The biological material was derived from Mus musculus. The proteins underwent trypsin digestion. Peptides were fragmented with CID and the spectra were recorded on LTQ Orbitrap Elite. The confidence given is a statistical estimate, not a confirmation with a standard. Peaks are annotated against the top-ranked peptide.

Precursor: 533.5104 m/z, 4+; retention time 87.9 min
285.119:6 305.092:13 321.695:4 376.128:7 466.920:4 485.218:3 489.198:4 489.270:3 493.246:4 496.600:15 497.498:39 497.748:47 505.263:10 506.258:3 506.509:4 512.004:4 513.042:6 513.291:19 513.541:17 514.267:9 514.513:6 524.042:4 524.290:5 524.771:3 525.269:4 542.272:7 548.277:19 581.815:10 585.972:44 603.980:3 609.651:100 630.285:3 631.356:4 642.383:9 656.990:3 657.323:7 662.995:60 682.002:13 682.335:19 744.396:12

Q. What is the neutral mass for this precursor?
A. Neutral mass = 4 × (m/z − 1.00728) = 2130.012 Da.

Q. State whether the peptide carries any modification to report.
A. Yes, it is modified: carbamidomethylation on C3.

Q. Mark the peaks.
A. {"525.269": "y9++", "581.815": "y10++ +I", "466.920": "y12+++ +HV", "505.263": "y13+++ +D", "548.277": "y14+++ +E", "585.972": "y15+++ +I", "609.651": "y16+++ +A", "662.995": "y17+++ +C(+57.02)", "497.498": "y17++++", "682.002": "y18+++ +G", "305.092": "b3 +SGC(+57.02)", "376.128": "b4 +A", "497.748": "y17++++ 13C", "682.335": "y18+++ 13C"}

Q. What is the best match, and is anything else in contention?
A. SGC(+57.02)AIEDHVIAGNVEEFRK
Confidence: almost certain, 99%